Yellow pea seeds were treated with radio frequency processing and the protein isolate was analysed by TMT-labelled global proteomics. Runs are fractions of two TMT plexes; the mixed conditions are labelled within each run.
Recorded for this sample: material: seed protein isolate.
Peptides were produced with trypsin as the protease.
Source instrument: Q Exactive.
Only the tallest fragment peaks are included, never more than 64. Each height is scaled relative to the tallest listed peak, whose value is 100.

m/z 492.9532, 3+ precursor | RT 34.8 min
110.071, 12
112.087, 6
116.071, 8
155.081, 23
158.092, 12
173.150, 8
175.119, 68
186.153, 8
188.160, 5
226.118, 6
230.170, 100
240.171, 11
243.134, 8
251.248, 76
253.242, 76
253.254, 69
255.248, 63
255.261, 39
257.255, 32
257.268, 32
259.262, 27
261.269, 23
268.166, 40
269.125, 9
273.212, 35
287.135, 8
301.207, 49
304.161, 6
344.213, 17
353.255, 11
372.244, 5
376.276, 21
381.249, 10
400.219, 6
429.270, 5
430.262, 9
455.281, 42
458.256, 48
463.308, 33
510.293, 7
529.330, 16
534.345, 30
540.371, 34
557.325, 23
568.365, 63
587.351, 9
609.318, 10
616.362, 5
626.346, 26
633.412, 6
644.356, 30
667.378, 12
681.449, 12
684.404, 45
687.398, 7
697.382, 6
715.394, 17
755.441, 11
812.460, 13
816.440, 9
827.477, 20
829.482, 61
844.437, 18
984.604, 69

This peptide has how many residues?
It contains 10 residues.

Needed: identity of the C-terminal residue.
K, lysine.

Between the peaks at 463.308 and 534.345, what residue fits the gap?
The gap amounts to 71.037; the matching residue is alanine (A) at residue mass 71.037.

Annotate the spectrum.
230.170 → whole tag
344.213 → b(1)
376.276 → y(1)
430.262 → a(2)
458.256 → b(2)
463.308 → y(2)
529.330 → a(3)
534.345 → y(3)
557.325 → b(3)
616.362 → a(4)
626.346 → b(4)-H2O
633.412 → y(4)
644.356 → b(4)
687.398 → a(5)
697.382 → b(5)-H2O
715.394 → b(5)
816.440 → a(6)
844.437 → b(6)

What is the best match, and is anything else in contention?
- [TMT6plex]-NNVSAEVASK[TMT6plex] [confident, 99%]
Another precursor seems to contribute: [TMT6plex]-APGIIER (2+), giving y(1) 175.119, y(2) 304.161, b(3) 455.281, b(4) 568.365, y(5) 587.351, b(5) 681.449, y(6) 684.404